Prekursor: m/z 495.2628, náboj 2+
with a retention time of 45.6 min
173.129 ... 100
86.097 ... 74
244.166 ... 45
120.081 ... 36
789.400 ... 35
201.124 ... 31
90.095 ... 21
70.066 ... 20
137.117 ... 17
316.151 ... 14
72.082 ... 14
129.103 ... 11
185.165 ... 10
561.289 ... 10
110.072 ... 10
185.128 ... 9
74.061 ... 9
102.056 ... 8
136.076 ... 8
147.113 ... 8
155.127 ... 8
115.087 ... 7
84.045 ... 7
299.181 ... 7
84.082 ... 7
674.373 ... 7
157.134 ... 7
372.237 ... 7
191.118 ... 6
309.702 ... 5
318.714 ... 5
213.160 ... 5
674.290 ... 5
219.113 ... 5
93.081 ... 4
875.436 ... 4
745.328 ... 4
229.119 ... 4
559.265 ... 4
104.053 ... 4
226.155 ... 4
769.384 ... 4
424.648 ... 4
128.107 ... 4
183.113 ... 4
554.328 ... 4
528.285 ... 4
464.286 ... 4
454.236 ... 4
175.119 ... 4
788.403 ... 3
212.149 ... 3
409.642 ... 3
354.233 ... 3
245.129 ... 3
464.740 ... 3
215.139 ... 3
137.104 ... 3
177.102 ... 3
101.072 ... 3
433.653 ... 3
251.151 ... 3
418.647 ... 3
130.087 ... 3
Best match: SIDITTDPK (almost certain)
Chemical formula: C42H72N10O17; Monoisotopic mass: 988.5077 Da; Mass error: +3.4 ppm; Share of listed intensity explained: 57%; From protein: A-kinase anchor protein 200 (Akap200, Q9VLL3); Organism: Drosophila melanogaster; Observed mass: 988.511 Da; Stretches of unproven order: S1-I2, T5-D7
Explained peaks:
70.07 imm P
74.06 imm T
84.08 imm K-NH3
86.10 imm L/I
129.10 y_1-H2O
130.09 y_1-NH3
147.11 y_1
173.13 a_2
183.11 b_2-H2O
201.12 b_2
215.14 IT internal
226.16 y_2-H2O
229.12 ID internal
244.17 y_2
316.15 b_3
561.29 y_5
674.37 y_6
789.40 y_7

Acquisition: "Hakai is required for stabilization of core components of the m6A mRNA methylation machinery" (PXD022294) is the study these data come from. Organism: Drosophila melanogaster. The sample: strain: S2R+; material: cells; silac mix: Hakai knockdown (heavy) vs lacZ control knockdown (light), forward. Proteolytic enzyme: trypsin. The mass spectrometer used was Q Exactive Plus, with HCD as the fragmentation method.